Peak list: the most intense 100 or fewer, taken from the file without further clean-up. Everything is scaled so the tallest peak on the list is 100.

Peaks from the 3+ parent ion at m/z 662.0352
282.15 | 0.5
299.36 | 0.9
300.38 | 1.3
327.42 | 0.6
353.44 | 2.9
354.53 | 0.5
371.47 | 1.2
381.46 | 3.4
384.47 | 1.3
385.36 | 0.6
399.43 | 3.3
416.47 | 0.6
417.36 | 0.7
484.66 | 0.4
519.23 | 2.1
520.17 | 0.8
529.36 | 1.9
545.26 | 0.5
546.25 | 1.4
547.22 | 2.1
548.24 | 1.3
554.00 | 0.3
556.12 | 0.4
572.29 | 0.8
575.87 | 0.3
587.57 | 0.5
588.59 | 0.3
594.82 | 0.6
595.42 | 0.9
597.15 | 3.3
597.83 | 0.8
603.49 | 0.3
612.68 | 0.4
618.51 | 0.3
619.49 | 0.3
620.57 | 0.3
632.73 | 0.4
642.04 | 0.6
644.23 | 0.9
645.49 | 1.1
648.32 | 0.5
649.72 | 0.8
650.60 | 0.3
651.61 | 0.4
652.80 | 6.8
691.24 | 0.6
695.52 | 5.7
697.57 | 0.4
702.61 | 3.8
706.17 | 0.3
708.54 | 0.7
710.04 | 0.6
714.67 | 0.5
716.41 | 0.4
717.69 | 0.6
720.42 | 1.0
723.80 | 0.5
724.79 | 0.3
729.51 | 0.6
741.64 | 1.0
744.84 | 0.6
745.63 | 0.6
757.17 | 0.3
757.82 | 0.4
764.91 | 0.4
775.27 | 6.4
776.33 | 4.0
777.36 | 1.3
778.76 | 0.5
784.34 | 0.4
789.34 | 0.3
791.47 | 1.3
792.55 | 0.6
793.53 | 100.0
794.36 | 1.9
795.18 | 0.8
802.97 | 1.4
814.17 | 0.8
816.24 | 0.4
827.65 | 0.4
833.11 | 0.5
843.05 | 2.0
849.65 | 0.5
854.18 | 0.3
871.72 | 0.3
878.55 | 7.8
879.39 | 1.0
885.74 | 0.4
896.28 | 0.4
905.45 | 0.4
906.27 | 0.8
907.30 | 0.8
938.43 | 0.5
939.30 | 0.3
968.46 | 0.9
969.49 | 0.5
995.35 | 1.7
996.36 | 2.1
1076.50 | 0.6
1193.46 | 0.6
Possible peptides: {"EVAVPVPVPQPYPVHVEK": "very likely, 90%"}
PTMs: none; Elemental formula: C94H146N22O25; Monoisotopic mass: 1983.0829 Da; Cleavages seen: 4 of 17; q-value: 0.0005; Protein match: Cuticular protein (BEMITA_LOCUS6101, A0A9P0F0Q7); Measured neutral mass: 1983.084 Da; Order not fixed by the main ion series: E1-V2, P5-V6, P7-K18
Labelled peaks:
695.52: y12^2
793.53: y14^2
843.05: y15^2
878.55: y16^2
399.43: b4
381.46: b4-18

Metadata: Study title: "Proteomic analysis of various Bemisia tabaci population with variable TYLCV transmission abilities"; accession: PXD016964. Source species: Bemisia tabaci. Sample details: material: whole adult insects; medium: cotton seedlings. Protease used: trypsin. Spectra from LTQ Orbitrap Velos. The fragment scans are low resolution (about ±0.5 m/z).